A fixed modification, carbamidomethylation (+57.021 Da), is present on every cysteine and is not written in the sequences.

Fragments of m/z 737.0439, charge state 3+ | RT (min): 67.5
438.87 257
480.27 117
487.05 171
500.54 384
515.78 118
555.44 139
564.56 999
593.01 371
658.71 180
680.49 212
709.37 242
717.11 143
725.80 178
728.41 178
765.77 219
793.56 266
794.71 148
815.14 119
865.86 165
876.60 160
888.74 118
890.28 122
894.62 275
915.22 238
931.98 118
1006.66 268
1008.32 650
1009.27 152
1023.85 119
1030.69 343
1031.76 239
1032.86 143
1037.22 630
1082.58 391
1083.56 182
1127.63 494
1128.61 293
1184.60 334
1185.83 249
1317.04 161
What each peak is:
480.27  b5+
515.78  y9++
555.44  y10-H2O++
564.56  y10++
593.01  y11++
658.71  y12++
680.49  b7+
765.77  y14++
793.56  b8+
794.71  b8+ isotope
815.14  y15++
865.86  y16++
876.60  b9-H2O+
888.74  b18-H2O++
894.62  b9+
915.22  y17++
1008.32  y19++
1030.69  y9+
1031.76  y9+ isotope
1082.58  b11+
1083.56  b11+ isotope
1127.63  y10+
1128.61  y10+ isotope
1184.60  y11+
Top candidate: HGGEVTVLTMGPPMAEDALRK
Match confidence: 0.99
Next best: none found
PTMs: none | Elemental formula: C94H157N27O30S2 | Share of listed intensity explained: 66% | Backbone bonds with an ion: 10 of 20 | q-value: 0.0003 | Neutral mass: 2208.110 Da

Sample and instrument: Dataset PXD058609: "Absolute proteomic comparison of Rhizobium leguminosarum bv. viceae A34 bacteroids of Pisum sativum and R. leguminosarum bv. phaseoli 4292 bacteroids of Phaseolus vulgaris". Recorded for this sample: material: root nodule bacteroids. The digest was prepared with trypsin. The peptide ions were fragmented by CID; the mass spectrometer was LTQ Orbitrap. Fragment tolerance: 0.5 m/z.